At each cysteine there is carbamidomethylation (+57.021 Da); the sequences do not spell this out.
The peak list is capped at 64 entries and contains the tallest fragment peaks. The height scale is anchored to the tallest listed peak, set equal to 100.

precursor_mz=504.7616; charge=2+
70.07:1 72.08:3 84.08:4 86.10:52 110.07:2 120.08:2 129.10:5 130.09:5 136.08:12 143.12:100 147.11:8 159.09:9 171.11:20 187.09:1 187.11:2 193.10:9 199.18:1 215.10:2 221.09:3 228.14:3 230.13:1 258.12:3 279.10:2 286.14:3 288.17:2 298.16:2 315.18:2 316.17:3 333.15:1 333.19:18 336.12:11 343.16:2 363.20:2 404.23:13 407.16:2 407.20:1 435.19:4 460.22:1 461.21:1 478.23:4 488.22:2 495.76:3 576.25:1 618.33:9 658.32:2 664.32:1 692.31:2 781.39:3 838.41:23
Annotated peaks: 143.12 a_2+; 86.10 immonium L/I; 838.41 y_7+; 171.11 b_2+; 333.19 y_2+; 404.23 y_3+; 136.08 immonium Y; 336.12 internal-GYD; 618.33 y_5+; 193.10 internal-GY-CO; 159.09 immonium W; 147.11 y_1+; 129.10 y_1-H2O+; 130.09 y_1-NH3+; 84.08 immonium K-NH3; 435.19 internal-GYDV; 221.09 internal-GY; 228.14 b_3+; 316.17 y_2-NH3+; 72.08 immonium V; 258.12 internal-AW; 781.39 y_6+; 286.14 internal-DVA; 495.76 prec-H2O++; 658.32 b_7-H2O+; 215.10 internal-DV; 187.11 internal-DV-CO; 315.18 y_2-H2O+; 279.10 internal-YD; 488.22 b_5-H2O+; 230.13 internal-AW-CO
Candidate sequences:
  GLGYDVAWK - firm
Modifications: none; Molecular formula: C48H69N11O13; Theoretical neutral mass: 1007.5076 Da; Error: +1.0 ppm; Share of listed intensity explained: 92%; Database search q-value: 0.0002; Protein match: Acyl-protein thioesterase 1 (FGRAMPH1_01T20223, Q4I8Q4); Position in protein: 198-206; Taxon: Gibberella zeae

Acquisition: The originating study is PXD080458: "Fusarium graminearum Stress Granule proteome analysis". Species: Fusarium graminearum. Experimental condition: extract: stress granule-enriched fraction. The sample was digested using trypsin. Recorded on Q Exactive.